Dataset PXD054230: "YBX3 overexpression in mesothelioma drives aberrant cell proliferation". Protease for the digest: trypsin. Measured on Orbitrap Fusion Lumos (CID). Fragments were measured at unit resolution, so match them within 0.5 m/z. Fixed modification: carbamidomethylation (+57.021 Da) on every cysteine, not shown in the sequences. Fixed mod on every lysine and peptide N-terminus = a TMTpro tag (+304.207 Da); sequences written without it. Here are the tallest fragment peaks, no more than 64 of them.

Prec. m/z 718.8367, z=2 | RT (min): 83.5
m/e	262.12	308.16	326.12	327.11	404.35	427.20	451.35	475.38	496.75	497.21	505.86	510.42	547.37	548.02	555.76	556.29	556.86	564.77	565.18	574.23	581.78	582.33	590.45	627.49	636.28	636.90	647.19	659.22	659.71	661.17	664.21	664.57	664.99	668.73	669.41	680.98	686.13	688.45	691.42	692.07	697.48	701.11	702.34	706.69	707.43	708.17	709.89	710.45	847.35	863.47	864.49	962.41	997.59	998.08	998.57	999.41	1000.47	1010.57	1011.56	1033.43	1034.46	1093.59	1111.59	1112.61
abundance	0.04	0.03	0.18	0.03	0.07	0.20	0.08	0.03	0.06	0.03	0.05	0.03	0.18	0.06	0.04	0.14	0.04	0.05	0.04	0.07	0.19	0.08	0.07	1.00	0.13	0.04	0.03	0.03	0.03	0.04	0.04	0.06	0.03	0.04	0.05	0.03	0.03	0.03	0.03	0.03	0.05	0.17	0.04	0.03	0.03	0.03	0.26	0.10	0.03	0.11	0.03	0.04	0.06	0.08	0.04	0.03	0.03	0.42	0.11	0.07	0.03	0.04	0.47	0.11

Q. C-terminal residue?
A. Phenylalanine, written F.

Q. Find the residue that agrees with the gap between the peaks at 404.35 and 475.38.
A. Gap 71.03: alanine (A), residue mass 71.04.

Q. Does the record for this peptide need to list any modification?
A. No reportable modification.

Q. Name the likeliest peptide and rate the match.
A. VADEGSFTCF (confident)

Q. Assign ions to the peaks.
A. y2-H2O 308.16; y2 326.12; b1 404.35; y3 427.20; b2 475.38; y4-H2O 556.29; y4 574.23; b3 590.45; a4 691.42; parent-H2O 2+ 709.89; y7 847.35; b6 863.47; b6 isotope 864.49; y8 962.41; b7 1010.57; b7 isotope 1011.56; y9 1033.43; y9 isotope 1034.46; b8-H2O 1093.59; b8 1111.59; b8 isotope 1112.61

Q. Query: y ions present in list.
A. y2, y3, y4, y7, y8 and y9.

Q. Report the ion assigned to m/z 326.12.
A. The m/z 326.12 peak is y2, meaning the last 2 residues (CF), charge 1+.

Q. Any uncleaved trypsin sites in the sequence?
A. No, none.

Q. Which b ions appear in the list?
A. b1, b2, b3, b6, b7 and b8.